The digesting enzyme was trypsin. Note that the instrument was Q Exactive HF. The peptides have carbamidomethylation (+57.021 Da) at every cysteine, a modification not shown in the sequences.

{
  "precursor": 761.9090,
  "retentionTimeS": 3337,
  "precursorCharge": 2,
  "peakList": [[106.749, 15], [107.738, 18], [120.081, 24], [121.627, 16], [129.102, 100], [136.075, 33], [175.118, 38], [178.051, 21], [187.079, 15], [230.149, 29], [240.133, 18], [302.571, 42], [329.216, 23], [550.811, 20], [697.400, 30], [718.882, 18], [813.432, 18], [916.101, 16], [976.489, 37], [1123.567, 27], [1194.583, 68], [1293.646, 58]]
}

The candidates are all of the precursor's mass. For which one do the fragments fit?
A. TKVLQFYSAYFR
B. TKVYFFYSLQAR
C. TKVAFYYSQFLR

Selected: C, TKVAFYYSQFLR.

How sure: 99%
Peak annotations: 120.081 F immonium; 136.075 Y immonium; 175.118 y1; 230.149 b2; 329.216 b3; 813.432 y6; 976.489 y7; 1123.567 y8; 1194.583 y9; 1293.646 y10